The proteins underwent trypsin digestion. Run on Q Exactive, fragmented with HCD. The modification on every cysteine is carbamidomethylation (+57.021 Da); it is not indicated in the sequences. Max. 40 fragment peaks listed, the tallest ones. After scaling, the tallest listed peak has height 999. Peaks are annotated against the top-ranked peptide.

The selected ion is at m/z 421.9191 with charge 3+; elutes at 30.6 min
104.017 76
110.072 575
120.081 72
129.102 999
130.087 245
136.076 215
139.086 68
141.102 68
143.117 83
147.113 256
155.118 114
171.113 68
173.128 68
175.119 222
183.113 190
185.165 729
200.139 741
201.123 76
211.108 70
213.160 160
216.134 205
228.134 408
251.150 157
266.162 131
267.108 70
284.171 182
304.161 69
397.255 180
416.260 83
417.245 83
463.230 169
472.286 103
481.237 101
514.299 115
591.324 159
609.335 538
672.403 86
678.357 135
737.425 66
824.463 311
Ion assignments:
129.102  y1-H2O
200.139  internal-LN-CO
185.165  a2
110.072  imm H
609.335  y5
228.134  internal-LN
824.463  y7
147.113  y1
130.087  y1-NH3
216.134  internal-SK
183.113  internal-IS-H2O
284.171  y2
397.255  y3
463.230  internal-PDLH
213.160  b2
591.324  y5-H2O
251.150  internal-LH
266.162  y2-H2O
201.123  internal-IS
173.128  internal-IS-CO
737.425  y6
Ranked matches:
* VLNISKPDLHK (0.99)
PTMs: none; Calculated monoisotopic mass: 1262.7347 Da; Bonds covered: 7 of 10; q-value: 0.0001; Residues the ladder does not order: V1-L2, N3-I4, P7-D8